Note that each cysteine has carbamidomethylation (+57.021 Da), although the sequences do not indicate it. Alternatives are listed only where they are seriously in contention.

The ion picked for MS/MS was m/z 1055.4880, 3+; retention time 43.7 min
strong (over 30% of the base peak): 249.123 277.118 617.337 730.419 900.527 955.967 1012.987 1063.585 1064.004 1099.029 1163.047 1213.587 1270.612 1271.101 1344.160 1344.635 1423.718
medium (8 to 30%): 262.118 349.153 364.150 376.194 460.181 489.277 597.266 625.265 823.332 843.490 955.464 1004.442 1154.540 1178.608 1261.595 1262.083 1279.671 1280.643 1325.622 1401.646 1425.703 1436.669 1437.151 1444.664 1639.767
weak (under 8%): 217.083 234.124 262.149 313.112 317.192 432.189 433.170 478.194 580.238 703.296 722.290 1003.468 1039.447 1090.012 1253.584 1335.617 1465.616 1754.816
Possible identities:
1) FESNFNTQATN(+0.98)RNTDGSTDYGILQINSR (moderate, 70%)
2) FESNFNTQATNRN(+0.98)TDGSTDYGILQINSR (very weak, 25%)
Protein: Lysozyme C (LYZ, P00698) | Protein positions: 52-79
Peak labels for the first candidate:
m/z 217.083: ES internal
m/z 234.124: NF-CO internal
m/z 249.123: a2
m/z 262.118: NF internal
m/z 262.149: y2
m/z 277.118: b2
m/z 349.153: SNF internal
m/z 364.150: b3
m/z 376.194: y3
m/z 460.181: b4-H2O
m/z 478.194: b4
m/z 489.277: y4
m/z 597.266: a5
m/z 617.337: y5
m/z 625.265: b5
m/z 722.290: b6-NH3
m/z 730.419: y6
m/z 823.332: b7-NH3
m/z 843.490: y7
m/z 900.527: y8
m/z 955.464: y17^2
m/z 955.967: y17^2 13C
m/z 1012.987: y18^2
m/z 1039.447: b9
m/z 1063.585: y9
m/z 1090.012: y20-H2O^2
m/z 1099.029: y20^2
m/z 1154.540: y21-NH3^2
m/z 1163.047: y21^2
m/z 1178.608: y10
m/z 1213.587: y22^2
m/z 1261.595: y23-H2O^2
m/z 1262.083: y23-NH3^2
m/z 1270.612: y23^2
m/z 1279.671: y11
m/z 1335.617: y24-NH3^2
m/z 1344.160: y24^2
m/z 1423.718: y13
m/z 1444.664: y26^2
m/z 1639.767: y15

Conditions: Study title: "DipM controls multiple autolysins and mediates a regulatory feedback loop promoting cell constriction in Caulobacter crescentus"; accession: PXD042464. Derived from Caulobacter vibrioides. Sample conditions: strain: NA1000 derivative; material: cells; extract: anti-FLAG co-immunoprecipitation after formaldehyde crosslinking. Cleaved with trypsin. Peptides were fragmented with HCD and the spectra were recorded on Q Exactive Plus.